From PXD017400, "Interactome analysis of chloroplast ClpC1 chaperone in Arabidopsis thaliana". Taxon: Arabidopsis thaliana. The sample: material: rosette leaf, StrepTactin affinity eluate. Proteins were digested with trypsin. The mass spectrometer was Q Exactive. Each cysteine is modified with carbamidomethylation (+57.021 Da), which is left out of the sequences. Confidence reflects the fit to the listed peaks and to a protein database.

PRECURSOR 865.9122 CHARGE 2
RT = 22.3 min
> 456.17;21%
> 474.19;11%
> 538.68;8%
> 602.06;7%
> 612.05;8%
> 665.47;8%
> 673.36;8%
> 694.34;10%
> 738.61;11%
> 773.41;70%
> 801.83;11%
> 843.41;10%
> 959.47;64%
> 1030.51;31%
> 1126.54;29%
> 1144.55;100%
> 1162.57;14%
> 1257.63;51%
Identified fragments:
| m/z | ion |
|---|---|
| 773.41 | y7 |
| 959.47 | y9 |
| 1030.51 | y10 |
| 1144.55 | y11 |
| 1257.63 | y12 |
| 474.19 | b4 |
| 1126.54 | y11-18 |
| 456.17 | b4-18 |
Putative peptide: EDTQLNAGEPTEEGIK 0.90
Molecular formula: C71H115N19O31
Calculated monoisotopic mass: 1729.8006 Da
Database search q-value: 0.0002
Order not fixed by the main ion series: E1-Q4, G8-E9, P10-K16